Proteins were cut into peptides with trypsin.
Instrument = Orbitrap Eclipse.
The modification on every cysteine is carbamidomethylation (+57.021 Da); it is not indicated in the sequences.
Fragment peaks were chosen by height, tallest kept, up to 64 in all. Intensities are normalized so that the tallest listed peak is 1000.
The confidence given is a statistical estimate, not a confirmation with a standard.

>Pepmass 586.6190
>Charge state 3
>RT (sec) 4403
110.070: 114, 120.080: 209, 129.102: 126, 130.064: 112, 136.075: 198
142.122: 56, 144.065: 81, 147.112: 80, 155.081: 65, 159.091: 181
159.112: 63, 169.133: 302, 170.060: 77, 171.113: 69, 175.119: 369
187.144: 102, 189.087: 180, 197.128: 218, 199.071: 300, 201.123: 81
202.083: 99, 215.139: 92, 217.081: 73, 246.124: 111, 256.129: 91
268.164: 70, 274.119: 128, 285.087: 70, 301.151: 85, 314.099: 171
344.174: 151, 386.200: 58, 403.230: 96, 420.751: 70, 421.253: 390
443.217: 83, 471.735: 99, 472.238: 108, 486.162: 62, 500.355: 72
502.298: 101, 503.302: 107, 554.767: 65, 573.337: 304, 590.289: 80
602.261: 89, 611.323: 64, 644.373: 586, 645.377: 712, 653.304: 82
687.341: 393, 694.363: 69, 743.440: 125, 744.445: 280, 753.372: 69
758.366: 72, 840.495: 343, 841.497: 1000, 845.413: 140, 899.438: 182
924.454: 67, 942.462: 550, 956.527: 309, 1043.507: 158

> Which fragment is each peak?
175.12 [y1 +R], 443.22 [y3 +MH], 590.29 [y4 +F], 687.34 [y5 +P], 344.17 [y5++], 845.41 [y7 +GT], 942.46 [y8 +P], 471.74 [y8++], 1043.51 [y9 +T], 602.26 [b5], 924.45 [y8-H2O], 486.16 [b4-NH3], 274.12 [a2], 256.13 [int. TPG], 301.15 [int. SNV], 110.07 [imm(H)], 120.08 [imm(F)], 159.09 [imm(W)], 472.24 [y8++ M+1]

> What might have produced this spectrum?
1. WDSNVITPGTPFMHR	99%
Likely also present: DTDPVAAVLDR, 2+, precursor 586.30. Ions: 217.08 [b2], 403.23 [y3], 502.30 [y4], 573.34 [y5], 644.37 [y6], 743.44 [y7], 840.50 [y8]